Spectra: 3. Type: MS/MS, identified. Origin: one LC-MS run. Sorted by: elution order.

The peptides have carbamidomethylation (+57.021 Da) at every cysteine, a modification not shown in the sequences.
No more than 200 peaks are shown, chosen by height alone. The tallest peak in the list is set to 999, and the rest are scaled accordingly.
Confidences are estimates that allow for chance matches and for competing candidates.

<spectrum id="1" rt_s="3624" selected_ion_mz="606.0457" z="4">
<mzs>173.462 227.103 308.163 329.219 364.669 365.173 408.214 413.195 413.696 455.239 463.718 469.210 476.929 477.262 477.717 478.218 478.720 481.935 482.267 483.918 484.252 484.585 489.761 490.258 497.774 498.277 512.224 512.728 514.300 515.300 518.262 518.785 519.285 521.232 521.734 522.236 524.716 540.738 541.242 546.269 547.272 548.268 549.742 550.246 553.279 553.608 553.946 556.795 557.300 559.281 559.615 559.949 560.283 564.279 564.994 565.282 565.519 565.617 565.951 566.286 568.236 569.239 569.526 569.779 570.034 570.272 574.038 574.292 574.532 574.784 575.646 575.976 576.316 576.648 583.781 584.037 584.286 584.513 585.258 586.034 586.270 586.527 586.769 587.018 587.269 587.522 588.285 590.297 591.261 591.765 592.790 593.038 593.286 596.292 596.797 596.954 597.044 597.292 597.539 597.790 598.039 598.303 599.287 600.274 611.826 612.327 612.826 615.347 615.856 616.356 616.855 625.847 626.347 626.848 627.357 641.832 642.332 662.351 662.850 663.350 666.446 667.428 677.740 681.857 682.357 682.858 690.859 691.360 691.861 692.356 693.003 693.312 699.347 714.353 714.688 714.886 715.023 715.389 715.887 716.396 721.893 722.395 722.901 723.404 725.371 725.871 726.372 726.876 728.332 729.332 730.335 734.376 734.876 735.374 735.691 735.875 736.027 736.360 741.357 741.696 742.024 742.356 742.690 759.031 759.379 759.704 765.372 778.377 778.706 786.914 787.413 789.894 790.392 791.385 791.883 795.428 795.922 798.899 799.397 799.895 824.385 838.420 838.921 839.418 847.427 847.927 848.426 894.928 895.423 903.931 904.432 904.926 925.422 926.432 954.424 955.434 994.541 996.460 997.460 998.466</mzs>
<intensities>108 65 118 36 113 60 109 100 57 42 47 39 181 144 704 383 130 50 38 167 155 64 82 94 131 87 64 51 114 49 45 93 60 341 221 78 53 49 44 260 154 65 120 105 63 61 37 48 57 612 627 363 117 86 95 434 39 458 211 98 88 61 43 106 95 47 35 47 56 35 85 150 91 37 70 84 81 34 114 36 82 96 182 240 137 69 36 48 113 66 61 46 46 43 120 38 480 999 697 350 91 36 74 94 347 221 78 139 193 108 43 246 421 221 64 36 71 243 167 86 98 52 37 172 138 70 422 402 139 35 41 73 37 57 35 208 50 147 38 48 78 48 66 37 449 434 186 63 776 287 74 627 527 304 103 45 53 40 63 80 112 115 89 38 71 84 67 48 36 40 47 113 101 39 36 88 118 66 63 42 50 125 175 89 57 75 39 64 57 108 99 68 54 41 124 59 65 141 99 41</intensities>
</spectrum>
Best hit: AGAQRDEPESGTWRPPAPSQGAR
Confidence: 99%
Alternative assignments: none found
Theoretical neutral mass: 2420.1581 Da | Error: -1.8 ppm | Matched intensity: 49% | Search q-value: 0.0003
Ion assignments:
518.262 y5
308.163 y6++
518.785 y10++
611.826 y11++
408.214 y11+++
662.351 y12++
690.859 y13++
734.376 y14++
798.899 y15++
847.427 y16++
565.282 y16+++
741.357 y20+++
588.285 y22++++
599.287 b6
728.332 b7
364.669 b7++
413.195 b8++
954.424 b9
477.717 b9++
521.232 b10++
549.742 b11++
600.274 b12++
693.312 b13++
903.931 b17++
681.857 y13-H2O++
725.371 y14-H2O++
789.894 y15-H2O++
838.420 y16-H2O++
838.921 y16-NH3++
469.210 b9-NH3++
512.224 b10-H2O++
540.738 b11-H2O++
591.261 b12-H2O++
894.928 b17-H2O++
926.432 a9
227.103 internal EP
365.173 b7++ isotope
413.696 b8++ isotope
478.218 b9++ isotope
478.720 b9++ 2nd isotope
512.728 b10-H2O++ isotope
519.285 y10++ isotope
521.734 b10++ isotope
522.236 b10++ 2nd isotope
541.242 b11-H2O++ isotope
550.246 b11++ isotope
565.617 y16+++ isotope
565.951 y16+++ 2nd isotope
566.286 y16+++ 3rd isotope
591.765 b12-H2O++ isotope
612.327 y11++ isotope
612.826 y11++ 2nd isotope
662.850 y12++ isotope
663.350 y12++ 2nd isotope
682.357 y13-H2O++ isotope
682.858 y13-H2O++ 2nd isotope
691.360 y13++ isotope
691.861 y13++ 2nd isotope
725.871 y14-H2O++ isotope
726.372 y14-H2O++ 2nd isotope
726.876 y14-H2O++ 3rd isotope
729.332 b7 isotope
730.335 b7 2nd isotope
734.876 y14++ isotope
735.374 y14++ 2nd isotope
735.875 y14++ 3rd isotope
741.696 y20+++ isotope
742.024 y20+++ 2nd isotope
742.356 y20+++ 3rd isotope
790.392 y15-H2O++ isotope
799.397 y15++ isotope
799.895 y15++ 2nd isotope
839.418 y16-NH3++ isotope
847.927 y16++ isotope
848.426 y16++ 2nd isotope
895.423 b17-H2O++ isotope
904.432 b17++ isotope
904.926 b17++ 2nd isotope
955.434 b9 isotope

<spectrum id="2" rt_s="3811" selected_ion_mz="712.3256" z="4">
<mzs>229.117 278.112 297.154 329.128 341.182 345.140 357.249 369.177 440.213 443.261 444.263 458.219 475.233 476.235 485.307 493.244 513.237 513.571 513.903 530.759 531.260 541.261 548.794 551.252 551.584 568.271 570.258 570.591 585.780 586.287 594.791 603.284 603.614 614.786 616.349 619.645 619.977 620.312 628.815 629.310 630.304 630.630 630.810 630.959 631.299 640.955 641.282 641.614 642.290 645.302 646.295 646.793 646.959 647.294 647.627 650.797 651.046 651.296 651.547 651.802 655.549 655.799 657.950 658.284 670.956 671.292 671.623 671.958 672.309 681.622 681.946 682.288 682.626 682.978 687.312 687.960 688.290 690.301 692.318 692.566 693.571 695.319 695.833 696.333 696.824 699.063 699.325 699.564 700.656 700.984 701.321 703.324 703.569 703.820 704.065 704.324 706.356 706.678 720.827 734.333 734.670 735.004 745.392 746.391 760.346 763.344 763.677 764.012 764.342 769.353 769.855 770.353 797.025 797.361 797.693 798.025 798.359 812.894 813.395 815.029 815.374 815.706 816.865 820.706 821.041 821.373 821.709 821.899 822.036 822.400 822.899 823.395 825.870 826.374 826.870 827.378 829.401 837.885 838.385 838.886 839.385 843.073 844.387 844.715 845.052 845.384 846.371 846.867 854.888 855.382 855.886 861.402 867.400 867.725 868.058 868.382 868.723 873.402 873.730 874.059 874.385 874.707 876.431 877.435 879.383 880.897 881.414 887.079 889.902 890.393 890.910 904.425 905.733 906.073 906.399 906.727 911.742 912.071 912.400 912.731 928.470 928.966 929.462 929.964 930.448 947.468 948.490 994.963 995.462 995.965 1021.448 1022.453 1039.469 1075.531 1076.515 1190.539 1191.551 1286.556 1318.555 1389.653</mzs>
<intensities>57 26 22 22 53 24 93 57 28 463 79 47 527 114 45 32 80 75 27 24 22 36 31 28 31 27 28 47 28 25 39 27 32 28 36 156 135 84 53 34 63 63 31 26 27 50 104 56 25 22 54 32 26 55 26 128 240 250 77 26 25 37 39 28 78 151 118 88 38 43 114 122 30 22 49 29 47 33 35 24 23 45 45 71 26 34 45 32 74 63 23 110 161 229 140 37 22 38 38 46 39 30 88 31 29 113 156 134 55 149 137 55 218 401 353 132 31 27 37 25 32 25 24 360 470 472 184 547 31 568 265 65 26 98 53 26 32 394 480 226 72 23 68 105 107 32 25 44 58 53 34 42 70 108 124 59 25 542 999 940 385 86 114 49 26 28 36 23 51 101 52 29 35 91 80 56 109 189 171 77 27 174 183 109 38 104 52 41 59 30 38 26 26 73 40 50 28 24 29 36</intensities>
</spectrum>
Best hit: IDSAATSTYEVGNPPDYRGQNCM(+15.99)RK
Confidence: 99%
Alternative assignments: none found
Theoretical neutral mass: 2845.2759 Da | Error: -0.9 ppm | Matched intensity: 42% | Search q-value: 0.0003
Ion assignments:
614.786 y9++
672.309 y10++
720.827 y11++
769.353 y12++
513.237 y12+++
826.374 y13++
551.252 y13+++
854.888 y14++
570.258 y14+++
904.425 y15++
603.284 y15+++
700.656 y17+++
734.333 y18+++
763.344 y19+++
797.025 y20+++
820.706 y21+++
844.387 y22+++
873.402 y23+++
911.742 y24+++
229.117 b2
458.219 b5
646.295 b7
1039.469 b10
760.346 y12-H2O++
846.371 y14-NH3++
369.177 b4-H2O
440.213 b5-H2O
541.261 b6-H2O
1021.448 b10-H2O
345.140 internal DSAA
513.571 y12+++ isotope
513.903 y12+++ 2nd isotope
551.584 y13+++ isotope
570.591 y14+++ isotope
603.614 y15+++ isotope
700.984 y17+++ isotope
701.321 y17+++ 2nd isotope
734.670 y18+++ isotope
735.004 y18+++ 2nd isotope
763.677 y19+++ isotope
764.012 y19+++ 2nd isotope
764.342 y19+++ 3rd isotope
769.855 y12++ isotope
770.353 y12++ 2nd isotope
797.361 y20+++ isotope
797.693 y20+++ 2nd isotope
798.025 y20+++ 3rd isotope
821.041 y21+++ isotope
821.373 y21+++ 2nd isotope
821.709 y21+++ 3rd isotope
826.870 y13++ isotope
827.378 y13++ 2nd isotope
844.715 y22+++ isotope
845.052 y22+++ 2nd isotope
845.384 y22+++ 3rd isotope
846.867 y14-NH3++ isotope
855.382 y14++ isotope
855.886 y14++ 2nd isotope
873.730 y23+++ isotope
874.059 y23+++ 2nd isotope
912.071 y24+++ isotope
912.400 y24+++ 2nd isotope
912.731 y24+++ 3rd isotope
1022.453 b10-H2O isotope

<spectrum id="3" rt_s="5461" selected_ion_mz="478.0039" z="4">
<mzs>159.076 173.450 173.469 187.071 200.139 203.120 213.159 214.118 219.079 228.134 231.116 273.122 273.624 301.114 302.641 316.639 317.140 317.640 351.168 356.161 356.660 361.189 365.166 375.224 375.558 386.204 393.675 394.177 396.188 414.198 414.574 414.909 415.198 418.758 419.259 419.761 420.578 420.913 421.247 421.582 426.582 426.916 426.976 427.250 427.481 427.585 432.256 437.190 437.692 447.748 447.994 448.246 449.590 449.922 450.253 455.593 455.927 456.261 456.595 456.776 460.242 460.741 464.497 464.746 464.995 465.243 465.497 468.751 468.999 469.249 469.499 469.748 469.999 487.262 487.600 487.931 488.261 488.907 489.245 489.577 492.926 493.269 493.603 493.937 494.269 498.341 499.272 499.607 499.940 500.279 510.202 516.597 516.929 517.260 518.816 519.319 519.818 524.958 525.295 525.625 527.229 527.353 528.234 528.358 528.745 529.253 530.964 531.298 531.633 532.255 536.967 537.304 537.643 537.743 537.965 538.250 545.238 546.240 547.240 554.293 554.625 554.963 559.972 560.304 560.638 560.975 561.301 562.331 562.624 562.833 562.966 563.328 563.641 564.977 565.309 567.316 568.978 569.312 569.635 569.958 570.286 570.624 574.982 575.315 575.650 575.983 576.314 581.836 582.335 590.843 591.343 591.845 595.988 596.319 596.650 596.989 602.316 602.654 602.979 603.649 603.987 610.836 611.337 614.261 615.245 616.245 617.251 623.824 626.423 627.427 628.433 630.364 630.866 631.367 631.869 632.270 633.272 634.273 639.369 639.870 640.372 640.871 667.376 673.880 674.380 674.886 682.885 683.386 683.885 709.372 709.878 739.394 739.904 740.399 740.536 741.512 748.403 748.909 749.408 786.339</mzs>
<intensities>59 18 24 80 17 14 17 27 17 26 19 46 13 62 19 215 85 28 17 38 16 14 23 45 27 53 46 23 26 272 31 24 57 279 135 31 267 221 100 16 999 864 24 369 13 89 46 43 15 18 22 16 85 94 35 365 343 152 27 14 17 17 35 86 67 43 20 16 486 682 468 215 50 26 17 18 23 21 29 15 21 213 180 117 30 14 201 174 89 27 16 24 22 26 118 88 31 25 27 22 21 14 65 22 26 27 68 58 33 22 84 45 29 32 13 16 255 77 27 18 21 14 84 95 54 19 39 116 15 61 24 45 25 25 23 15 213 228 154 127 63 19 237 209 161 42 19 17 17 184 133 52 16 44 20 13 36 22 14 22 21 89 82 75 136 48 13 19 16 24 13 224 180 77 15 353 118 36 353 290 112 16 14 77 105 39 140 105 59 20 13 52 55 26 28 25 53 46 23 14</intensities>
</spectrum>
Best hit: DANIMSPGSSLPSLHVRK
Confidence: 99%
Alternative assignments: none found
Theoretical neutral mass: 1907.9887 Da | Error: -1.2 ppm | Matched intensity: 57% | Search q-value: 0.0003
Ion assignments:
418.758 y7++
518.816 y9++
562.331 y10++
375.224 y10+++
590.843 y11++
639.369 y12++
426.582 y12+++
682.885 y13++
455.593 y13+++
748.403 y14++
499.272 y14+++
536.967 y15+++
574.982 y16+++
187.071 b2
301.114 b3
414.198 b4
545.238 b5
632.270 b6
786.339 b8
581.836 y11-H2O++
630.364 y12-H2O++
673.880 y13-H2O++
739.394 y14-H2O++
396.188 b4-H2O
527.229 b5-H2O
614.261 b6-H2O
615.245 b6-NH3
159.076 a2
273.122 a3
386.204 a4
200.139 internal NI-CO
219.079 internal MS
228.134 internal NI
375.558 y10+++ isotope
415.198 b4 isotope
419.259 y7++ isotope
419.761 y7++ 2nd isotope
426.916 y12+++ isotope
427.250 y12+++ 2nd isotope
427.585 y12+++ 3rd isotope
455.927 y13+++ isotope
456.261 y13+++ 2nd isotope
456.595 y13+++ 3rd isotope
499.607 y14+++ isotope
499.940 y14+++ 2nd isotope
500.279 y14+++ 3rd isotope
519.319 y9++ isotope
519.818 y9++ 2nd isotope
537.304 y15+++ isotope
537.643 y15+++ 2nd isotope
546.240 b5 isotope
547.240 b5 2nd isotope
562.833 y10++ isotope
575.315 y16+++ isotope
575.650 y16+++ 2nd isotope
575.983 y16+++ 3rd isotope
582.335 y11-H2O++ isotope
591.343 y11++ isotope
591.845 y11++ 2nd isotope
616.245 b6-NH3 isotope
617.251 b6-NH3 2nd isotope
630.866 y12-H2O++ isotope
631.367 y12-H2O++ 2nd isotope
631.869 y12-H2O++ 3rd isotope
633.272 b6 isotope
634.273 b6 2nd isotope
639.870 y12++ isotope
640.372 y12++ 2nd isotope
640.871 y12++ 3rd isotope
674.380 y13-H2O++ isotope
674.886 y13-H2O++ 2nd isotope
683.386 y13++ isotope
683.885 y13++ 2nd isotope
748.909 y14++ isotope
749.408 y14++ 2nd isotope

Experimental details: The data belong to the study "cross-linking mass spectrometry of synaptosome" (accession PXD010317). Taxon: Mus musculus. Sample details: run type: fraction series; strain: C57BL/6; material: hippocampus; extract: synaptosome fraction; treatment: DSSO cross-linking; fraction: SCX fraction 17. Enzyme: trypsin. Mass spectrometer LTQ Orbitrap Elite, fragmentation CID.